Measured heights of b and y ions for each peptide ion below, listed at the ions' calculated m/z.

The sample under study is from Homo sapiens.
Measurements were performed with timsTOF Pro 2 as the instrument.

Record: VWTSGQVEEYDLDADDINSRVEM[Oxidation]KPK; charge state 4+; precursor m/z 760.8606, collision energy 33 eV
244.166   224 <y2>
286.155   192 <b2>
387.203   64 <b3>
474.235   641 <b4>
609.337   417 <y10^2>
659.315   454 <b6>
666.851   406 <y11^2>
724.364   481 <y12^2>
758.383   155 <b7>
759.883   999 <y13^2>
817.396   732 <y14^2>
873.938   465 <y15^2>
887.426   272 <b8>
931.452   374 <y16^2>
990.540   224 <y8>
1012.983   646 <y17^2>
1016.468   123 <b9>
1077.505   449 <y18^2>
1142.026   150 <y19^2>
1294.559   315 <b11>

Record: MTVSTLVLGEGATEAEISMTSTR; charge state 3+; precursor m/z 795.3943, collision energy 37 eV
363.199   473 <y3>
464.246   558 <y4>
498.245   252 <y9^2>
520.244   137 <b5>
595.287   757 <y5>
613.290   442 <y11^2>
633.328   568 <b6>
648.809   725 <y12^2>
682.319   894 <y6>
732.396   410 <b7>
795.403   999 <y7>
826.893   536 <y16^2>
845.480   452 <b8>
924.445   631 <y8>
932.970   747 <y18^2>
995.483   610 <y9>
1088.566   231 <b11>
1124.525   579 <y10>
1225.573   515 <y11>
1296.610   473 <y12>

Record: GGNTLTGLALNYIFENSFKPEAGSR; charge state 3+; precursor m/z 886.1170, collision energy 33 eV
443.225   793 <b5>
446.238   771 <y8^2>
544.273   836 <b6>
546.775   684 <y10^2>
616.305   782 <y6>
684.831   402 <y12^2>
714.378   597 <b8>
785.415   500 <b9>
879.926   293 <y15^2>
898.499   510 <b10>
936.468   836 <y16^2>
971.987   413 <y17^2>
1028.529   369 <y18^2>
1057.039   413 <y19^2>
1107.563   858 <y20^2>
1164.105   695 <y21^2>
1198.100   999 <b23^2>
1214.629   717 <y22^2>
1288.690   673 <b13>

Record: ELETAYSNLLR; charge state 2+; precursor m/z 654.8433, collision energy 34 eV
401.287   319 <y3>
473.224   145 <b4>
515.330   205 <y4>
544.261   303 <b5>
602.362   346 <y5>
707.325   145 <b6>
765.425   999 <y6>
836.462   429 <y7>
937.510   995 <y8>
1021.484   102 <b9>
1066.553   496 <y9>

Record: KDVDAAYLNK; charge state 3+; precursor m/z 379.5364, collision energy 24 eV
244.129   228 <b2>
261.156   259 <y2>
343.198   206 <b3>
374.240   453 <y3>
458.225   555 <b4>
529.262   734 <b5>
537.303   999 <y4>
600.299   287 <b6>
608.340   380 <y5>
679.377   148 <y6>
763.362   77 <b7>
876.446   159 <b8>